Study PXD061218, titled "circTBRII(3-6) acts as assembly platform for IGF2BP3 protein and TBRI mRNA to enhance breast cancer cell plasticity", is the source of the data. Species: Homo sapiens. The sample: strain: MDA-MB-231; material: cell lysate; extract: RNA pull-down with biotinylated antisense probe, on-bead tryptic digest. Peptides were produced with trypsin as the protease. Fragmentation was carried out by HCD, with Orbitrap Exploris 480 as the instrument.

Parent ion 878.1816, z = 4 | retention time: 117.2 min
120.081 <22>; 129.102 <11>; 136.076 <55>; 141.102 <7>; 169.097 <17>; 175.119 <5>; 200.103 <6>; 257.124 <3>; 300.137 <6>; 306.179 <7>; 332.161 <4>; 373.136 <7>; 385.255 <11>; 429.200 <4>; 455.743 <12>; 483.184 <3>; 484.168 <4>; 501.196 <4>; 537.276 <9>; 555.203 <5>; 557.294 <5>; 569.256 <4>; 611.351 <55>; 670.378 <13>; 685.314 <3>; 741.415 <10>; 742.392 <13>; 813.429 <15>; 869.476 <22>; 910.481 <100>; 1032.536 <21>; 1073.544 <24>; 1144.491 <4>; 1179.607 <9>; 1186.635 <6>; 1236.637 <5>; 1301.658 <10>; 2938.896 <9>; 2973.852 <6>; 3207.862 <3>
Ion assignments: 175.119 = y1 +R, 385.255 = y3 +PI, 611.351 = y5 +PE, 306.179 = y5²⁺, 742.392 = y6 +M, 813.429 = y7 +A, 910.481 = y8 +P, 455.743 = y8²⁺, 1073.544 = y9 +Y, 537.276 = y9²⁺, 1186.635 = y10 +I, 1301.658 = y11 +D, 557.294 = b5, 670.378 = b6 +L, 741.415 = b7 +A, 869.476 = b8 +Q, 1032.536 = b9 +Y, 1179.607 = b10 +F, 1236.637 = b11 +G, 141.102 = int. PA-CO, 169.097 = int. PA, 200.103 = int. AQ, 257.124 = int. QQ, 300.137 = int. PAM, 332.161 = int. YPA, 373.136 = int. QED, 429.200 = int. LDEA, 501.196 = int. QQED, 120.081 = immonium F, 136.076 = immonium Y
First choice: KLDEALAQYFGN(deam)GTELAQQEDIYPAMPEPIR at M+1
Estimated probability: 65%
Close rivals: KLDEALAQYFGNGTELAQQEDIYPAMPEPIR at M+2 - 15%
Deamidation and a 13C precursor both add about 1 Da.
Measured neutral mass: 3508.697 Da (M+1 peak)